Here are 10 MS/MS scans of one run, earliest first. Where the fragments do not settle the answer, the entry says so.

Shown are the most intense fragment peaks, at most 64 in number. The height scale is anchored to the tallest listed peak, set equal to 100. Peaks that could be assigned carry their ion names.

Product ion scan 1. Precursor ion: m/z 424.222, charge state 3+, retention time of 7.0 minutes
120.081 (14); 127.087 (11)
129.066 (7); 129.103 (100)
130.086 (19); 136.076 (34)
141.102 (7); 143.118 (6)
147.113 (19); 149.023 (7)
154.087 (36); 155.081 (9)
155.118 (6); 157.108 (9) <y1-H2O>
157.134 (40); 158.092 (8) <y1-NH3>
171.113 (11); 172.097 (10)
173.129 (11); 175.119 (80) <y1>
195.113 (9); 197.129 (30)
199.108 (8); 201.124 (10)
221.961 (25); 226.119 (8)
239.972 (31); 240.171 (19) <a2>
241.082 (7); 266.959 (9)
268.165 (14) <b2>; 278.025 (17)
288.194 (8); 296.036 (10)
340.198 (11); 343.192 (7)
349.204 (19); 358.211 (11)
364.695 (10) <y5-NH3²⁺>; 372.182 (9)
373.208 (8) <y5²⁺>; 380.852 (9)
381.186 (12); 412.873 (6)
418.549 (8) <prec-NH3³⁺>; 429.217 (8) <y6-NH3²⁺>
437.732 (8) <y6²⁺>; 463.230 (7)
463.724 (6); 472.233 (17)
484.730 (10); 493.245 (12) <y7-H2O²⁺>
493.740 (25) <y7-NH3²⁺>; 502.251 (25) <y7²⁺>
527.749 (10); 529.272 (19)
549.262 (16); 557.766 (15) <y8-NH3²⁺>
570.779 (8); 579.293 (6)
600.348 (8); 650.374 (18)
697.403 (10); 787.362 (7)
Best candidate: (+26)-LQEEERERR - very likely

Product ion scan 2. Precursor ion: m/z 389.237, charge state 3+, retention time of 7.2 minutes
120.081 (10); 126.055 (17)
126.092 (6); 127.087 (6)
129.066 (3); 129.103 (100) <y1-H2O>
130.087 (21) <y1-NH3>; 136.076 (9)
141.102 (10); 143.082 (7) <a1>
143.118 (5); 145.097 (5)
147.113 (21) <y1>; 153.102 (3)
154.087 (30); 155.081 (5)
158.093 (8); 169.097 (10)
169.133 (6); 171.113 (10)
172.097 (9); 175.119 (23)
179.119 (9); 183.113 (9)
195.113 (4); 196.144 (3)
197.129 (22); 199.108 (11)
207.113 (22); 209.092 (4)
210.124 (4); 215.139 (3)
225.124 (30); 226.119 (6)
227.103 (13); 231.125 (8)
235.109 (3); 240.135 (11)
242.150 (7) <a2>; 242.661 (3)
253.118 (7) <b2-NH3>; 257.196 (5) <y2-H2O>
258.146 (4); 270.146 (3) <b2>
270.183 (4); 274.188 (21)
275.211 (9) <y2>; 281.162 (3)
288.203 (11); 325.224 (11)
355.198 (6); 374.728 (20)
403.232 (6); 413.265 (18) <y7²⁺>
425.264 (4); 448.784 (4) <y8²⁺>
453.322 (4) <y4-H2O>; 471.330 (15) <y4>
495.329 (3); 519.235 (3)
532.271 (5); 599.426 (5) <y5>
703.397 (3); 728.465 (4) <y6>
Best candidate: (ac)-QVAPEKPVKK - very likely

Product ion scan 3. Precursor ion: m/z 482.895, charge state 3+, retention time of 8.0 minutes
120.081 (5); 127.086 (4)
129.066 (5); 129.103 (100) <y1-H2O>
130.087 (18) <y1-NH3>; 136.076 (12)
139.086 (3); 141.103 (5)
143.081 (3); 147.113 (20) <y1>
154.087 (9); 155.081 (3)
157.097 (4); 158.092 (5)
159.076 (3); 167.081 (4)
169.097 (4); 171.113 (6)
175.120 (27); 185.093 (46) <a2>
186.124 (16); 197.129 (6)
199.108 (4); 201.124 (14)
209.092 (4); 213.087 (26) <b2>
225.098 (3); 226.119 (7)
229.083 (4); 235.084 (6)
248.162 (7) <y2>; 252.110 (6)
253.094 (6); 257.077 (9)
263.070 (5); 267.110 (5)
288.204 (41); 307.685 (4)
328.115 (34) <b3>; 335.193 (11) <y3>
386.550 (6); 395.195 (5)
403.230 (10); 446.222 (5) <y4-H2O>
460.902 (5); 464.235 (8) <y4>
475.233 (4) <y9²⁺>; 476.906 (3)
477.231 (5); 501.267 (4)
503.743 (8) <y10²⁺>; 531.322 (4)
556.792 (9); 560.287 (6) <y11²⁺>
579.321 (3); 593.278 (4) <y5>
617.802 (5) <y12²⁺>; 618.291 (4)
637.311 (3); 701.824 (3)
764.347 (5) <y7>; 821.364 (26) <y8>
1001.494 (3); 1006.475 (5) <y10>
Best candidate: (+26)-ADDLGKGGNEESTK - very likely

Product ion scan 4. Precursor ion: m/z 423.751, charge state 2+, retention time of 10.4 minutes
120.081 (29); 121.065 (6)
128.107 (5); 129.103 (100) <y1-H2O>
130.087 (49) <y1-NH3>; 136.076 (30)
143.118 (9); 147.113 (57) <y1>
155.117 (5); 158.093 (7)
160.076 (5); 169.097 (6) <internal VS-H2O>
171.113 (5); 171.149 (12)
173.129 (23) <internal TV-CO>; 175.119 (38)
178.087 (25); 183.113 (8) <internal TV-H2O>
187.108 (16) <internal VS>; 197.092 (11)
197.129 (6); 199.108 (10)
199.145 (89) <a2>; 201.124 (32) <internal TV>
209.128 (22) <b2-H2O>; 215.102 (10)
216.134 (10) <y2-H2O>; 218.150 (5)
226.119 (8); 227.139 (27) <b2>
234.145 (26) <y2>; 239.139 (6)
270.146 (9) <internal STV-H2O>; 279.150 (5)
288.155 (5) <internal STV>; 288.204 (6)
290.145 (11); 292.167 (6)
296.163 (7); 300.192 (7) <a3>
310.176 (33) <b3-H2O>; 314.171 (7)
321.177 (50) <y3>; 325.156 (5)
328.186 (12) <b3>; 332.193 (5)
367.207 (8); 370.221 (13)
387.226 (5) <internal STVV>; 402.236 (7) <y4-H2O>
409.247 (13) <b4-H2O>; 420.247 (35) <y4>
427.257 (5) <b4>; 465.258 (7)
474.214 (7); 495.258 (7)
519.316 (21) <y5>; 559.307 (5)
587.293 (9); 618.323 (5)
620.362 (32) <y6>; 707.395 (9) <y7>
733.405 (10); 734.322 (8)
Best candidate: (+26)-ISTVVSSK - very likely

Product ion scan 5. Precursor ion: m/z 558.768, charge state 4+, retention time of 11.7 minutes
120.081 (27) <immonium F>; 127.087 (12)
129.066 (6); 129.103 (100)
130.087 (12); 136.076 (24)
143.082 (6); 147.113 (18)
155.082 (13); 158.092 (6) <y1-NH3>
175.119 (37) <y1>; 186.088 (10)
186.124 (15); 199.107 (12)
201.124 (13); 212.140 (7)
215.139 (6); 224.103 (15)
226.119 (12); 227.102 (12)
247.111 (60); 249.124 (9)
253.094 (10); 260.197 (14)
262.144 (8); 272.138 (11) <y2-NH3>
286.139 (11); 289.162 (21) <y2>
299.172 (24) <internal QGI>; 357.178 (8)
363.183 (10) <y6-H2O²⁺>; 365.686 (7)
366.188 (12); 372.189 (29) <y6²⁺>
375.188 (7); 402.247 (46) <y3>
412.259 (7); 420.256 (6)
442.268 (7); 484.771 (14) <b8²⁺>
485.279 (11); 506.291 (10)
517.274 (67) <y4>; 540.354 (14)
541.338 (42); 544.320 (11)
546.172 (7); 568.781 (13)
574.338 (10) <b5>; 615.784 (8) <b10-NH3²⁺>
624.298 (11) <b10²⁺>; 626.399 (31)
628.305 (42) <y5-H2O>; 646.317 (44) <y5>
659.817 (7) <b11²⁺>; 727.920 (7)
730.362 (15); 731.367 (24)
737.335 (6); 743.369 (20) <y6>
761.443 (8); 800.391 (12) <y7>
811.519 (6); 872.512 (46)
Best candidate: KFQGIKHEC(triox)QANGPEDLNR - very likely

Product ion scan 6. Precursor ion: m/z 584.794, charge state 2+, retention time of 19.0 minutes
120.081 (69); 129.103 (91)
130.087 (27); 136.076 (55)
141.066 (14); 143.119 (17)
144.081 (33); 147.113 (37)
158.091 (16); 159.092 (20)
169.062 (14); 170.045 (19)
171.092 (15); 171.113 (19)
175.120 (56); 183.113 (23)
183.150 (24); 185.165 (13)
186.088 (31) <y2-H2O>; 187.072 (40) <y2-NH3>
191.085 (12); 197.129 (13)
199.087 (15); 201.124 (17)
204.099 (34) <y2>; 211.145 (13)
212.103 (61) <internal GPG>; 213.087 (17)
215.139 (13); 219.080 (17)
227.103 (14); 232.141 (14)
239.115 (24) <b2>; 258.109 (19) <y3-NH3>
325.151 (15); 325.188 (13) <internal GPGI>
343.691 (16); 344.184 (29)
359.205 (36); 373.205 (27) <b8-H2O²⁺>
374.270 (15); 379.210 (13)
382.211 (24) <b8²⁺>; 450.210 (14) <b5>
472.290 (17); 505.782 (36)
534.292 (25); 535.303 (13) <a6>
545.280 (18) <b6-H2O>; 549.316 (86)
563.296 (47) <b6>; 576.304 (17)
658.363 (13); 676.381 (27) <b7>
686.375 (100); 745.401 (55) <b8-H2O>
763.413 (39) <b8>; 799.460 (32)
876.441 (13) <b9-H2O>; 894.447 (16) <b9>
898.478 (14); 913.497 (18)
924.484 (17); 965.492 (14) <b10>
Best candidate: HTGPGILSMANA - near certain

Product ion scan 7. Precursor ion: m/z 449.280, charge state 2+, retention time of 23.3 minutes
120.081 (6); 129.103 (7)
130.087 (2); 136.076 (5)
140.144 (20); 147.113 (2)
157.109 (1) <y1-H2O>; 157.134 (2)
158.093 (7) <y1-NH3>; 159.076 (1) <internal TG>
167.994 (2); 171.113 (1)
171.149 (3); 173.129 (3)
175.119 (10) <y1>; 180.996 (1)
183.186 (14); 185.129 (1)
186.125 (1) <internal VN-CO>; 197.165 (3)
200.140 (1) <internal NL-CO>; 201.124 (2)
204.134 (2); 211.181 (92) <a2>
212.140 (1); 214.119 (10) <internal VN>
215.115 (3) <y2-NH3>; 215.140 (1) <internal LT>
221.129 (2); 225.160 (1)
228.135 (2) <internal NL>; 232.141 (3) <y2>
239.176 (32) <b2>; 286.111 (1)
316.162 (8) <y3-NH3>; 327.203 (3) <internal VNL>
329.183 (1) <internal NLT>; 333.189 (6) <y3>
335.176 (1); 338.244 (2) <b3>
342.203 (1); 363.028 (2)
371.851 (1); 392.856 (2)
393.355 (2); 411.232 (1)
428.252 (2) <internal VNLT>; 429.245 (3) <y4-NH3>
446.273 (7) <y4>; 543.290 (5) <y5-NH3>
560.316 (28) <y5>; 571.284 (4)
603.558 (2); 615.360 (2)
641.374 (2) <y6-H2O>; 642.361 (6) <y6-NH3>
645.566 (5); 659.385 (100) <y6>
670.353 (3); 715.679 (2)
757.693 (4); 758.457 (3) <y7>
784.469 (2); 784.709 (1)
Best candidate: (+26)-IVVNLTGR - likely

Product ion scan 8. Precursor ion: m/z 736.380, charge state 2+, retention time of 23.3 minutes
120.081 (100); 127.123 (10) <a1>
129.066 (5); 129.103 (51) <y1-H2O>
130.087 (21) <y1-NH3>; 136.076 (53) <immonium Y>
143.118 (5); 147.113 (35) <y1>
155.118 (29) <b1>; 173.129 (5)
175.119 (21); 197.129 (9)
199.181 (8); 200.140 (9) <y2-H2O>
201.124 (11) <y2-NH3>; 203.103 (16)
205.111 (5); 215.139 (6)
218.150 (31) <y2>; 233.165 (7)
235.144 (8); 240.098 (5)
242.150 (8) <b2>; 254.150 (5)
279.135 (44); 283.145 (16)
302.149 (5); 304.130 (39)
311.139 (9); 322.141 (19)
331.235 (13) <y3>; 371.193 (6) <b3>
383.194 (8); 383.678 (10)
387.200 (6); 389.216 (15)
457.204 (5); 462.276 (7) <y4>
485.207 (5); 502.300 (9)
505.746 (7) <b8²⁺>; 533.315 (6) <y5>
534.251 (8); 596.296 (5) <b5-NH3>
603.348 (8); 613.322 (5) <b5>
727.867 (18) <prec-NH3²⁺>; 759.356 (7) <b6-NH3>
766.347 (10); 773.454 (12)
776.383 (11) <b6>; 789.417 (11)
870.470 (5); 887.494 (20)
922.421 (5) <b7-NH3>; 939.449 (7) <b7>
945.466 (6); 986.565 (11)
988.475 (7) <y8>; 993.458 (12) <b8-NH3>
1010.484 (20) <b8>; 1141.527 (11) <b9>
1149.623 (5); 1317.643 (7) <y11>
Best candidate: (+26)-KSEIEYYAMLAK - very likely

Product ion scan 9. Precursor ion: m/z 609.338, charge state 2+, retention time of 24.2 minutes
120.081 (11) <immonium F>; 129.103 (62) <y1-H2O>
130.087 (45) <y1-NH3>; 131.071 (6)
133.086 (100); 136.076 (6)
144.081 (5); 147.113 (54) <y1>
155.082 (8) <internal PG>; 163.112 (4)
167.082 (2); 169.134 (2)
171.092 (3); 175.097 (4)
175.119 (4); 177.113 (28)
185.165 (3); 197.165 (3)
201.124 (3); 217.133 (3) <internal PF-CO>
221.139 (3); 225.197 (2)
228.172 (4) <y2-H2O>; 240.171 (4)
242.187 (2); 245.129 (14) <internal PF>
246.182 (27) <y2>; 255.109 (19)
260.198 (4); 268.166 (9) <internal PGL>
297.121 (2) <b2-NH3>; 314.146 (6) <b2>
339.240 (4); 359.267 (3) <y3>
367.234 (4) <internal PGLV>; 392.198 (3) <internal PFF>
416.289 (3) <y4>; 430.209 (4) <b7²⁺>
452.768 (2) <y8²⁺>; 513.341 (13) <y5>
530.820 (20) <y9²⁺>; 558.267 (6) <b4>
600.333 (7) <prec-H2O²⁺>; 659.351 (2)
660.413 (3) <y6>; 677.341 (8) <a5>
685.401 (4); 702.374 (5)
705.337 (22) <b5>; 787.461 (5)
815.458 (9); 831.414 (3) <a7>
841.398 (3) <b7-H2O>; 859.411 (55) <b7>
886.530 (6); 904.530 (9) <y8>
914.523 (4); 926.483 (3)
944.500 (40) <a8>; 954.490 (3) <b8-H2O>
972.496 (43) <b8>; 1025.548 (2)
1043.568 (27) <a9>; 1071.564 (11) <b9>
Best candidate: (ac)-DRPFFPGLVK - very likely

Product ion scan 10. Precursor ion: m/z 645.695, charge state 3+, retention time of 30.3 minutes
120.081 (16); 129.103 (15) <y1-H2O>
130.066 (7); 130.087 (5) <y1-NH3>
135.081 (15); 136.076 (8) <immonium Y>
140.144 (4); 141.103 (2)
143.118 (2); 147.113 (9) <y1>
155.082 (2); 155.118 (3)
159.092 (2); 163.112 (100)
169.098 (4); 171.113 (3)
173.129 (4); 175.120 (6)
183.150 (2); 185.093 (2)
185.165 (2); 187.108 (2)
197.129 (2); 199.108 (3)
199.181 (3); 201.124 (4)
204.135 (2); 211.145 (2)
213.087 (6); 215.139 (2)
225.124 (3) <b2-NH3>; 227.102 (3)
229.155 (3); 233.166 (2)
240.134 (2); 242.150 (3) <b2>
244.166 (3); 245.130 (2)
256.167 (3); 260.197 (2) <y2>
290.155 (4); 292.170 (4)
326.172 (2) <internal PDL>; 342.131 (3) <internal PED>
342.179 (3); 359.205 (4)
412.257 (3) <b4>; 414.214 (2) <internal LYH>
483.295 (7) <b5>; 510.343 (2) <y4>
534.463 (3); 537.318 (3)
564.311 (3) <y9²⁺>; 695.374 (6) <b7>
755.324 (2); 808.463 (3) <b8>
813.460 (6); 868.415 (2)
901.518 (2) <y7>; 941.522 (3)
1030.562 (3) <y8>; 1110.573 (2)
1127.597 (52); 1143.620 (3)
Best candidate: (+26)-SKGLAPDLPEDLYHLIK - very likely

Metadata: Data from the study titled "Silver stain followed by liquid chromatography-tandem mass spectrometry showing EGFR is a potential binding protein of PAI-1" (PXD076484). Organism of origin: Homo sapiens. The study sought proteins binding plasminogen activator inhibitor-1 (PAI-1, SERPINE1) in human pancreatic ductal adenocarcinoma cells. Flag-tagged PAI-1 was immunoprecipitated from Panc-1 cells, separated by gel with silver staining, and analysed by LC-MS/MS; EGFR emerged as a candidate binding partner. Sample details: strain: Panc-1; material: pancreatic ductal adenocarcinoma cells; treatment: pull-down with bait Flag-PAI-1; extract: anti-Flag immunoprecipitate. For digestion, trypsin was used. The measurements used Q Exactive Plus as the mass spectrometer and HCD for fragmentation.